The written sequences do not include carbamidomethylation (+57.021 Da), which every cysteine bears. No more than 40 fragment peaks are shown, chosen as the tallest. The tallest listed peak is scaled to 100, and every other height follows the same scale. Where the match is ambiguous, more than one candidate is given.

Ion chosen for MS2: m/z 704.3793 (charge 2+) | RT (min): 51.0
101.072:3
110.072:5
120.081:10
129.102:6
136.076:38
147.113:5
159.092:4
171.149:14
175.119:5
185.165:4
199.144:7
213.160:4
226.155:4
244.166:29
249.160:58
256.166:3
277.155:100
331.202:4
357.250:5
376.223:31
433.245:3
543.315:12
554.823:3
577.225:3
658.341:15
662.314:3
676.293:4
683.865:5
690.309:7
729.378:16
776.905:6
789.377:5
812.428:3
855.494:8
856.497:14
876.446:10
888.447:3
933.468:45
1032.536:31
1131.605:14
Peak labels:
immonium F: 120.081
y1-H2O: 129.102
immonium Y: 136.076
y1: 147.113
int(VV-CO): 171.149
int(LV-CO): 185.165
int(VV): 199.144
int(LV): 213.160
y2-H2O: 226.155
y2: 244.166
a2: 249.160
int(VVG): 256.166
b2: 277.155
y3: 357.250
b3: 376.223
y5: 543.315
y6: 658.341
y7: 729.378
y8: 876.446
y9: 933.468
y10: 1032.536
y11: 1131.605
What it could be:
#1 YLVVGFAN[Deamidated]GEIPK, probability 0.99
Modifications: deamidation on N8
Formula: C67H102N14O19
Theoretical neutral mass: 1406.7446 Da
Explained intensity: 84%
Bond coverage: 10 of 12
Protein match: NADPH:quinone oxidoreductase (H16_A2377, Q0K949)
Organism: Cupriavidus necator
Stretches of unproven order: Y1-L2, G9-E10

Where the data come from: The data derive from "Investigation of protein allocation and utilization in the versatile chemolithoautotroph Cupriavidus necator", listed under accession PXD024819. The sample was obtained from Cupriavidus necator H16. Sample details: strain: H16 (DSM 428); genome: GCA_000009285.2; material: whole cells; setting: chemostat steady state; medium: minimal medium, ammonium limitation (fructose carbon source); dilution rate: 0.25 per hour. Protein digestion was performed with trypsin. Instrument: Q Exactive HF, HCD.